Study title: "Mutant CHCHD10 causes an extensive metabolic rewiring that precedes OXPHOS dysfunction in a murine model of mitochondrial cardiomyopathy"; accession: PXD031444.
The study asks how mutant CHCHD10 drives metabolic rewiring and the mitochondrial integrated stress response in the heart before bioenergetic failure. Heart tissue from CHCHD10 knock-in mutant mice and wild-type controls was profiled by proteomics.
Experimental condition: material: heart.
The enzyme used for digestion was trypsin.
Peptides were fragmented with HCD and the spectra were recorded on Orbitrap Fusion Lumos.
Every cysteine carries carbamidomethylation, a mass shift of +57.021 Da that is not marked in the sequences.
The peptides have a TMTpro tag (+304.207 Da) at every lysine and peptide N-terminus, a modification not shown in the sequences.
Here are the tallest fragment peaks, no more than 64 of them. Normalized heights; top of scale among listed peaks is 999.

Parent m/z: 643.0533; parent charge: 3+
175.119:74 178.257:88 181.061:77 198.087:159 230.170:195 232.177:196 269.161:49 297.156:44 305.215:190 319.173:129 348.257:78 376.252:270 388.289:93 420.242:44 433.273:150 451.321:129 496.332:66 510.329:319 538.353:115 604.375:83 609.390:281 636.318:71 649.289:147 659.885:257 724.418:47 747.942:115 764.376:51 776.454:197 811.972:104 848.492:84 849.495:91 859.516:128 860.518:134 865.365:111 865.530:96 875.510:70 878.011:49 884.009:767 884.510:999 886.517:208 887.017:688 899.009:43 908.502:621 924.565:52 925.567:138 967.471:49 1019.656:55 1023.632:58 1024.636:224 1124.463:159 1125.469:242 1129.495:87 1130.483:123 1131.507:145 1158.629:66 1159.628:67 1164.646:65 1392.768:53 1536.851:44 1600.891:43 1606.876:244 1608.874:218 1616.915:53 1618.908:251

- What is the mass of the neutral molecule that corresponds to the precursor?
  1926.138 Da. Working: subtract the proton mass 1.00728 from the m/z, then multiply by 3.

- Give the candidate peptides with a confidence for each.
  AGPGKPSDASK
Match probability: 0.99
Next best: none

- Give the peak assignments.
  908.502: y6
510.329: b5(2+)
609.390: y3
376.252: b1
659.885: b8(2+)
776.454: y10(2+)
305.215: cleaved tag
433.273: b2
451.321: y1
538.353: y2
747.942: y9(2+)
348.257: a1
1019.656: b5
724.418: y4
Likely interfering peptide: DTDQWCR, charge 2, m/z 642.80; its peaks: y1 175.119, b3 636.318, y4 649.289, b4 764.376, y6 865.365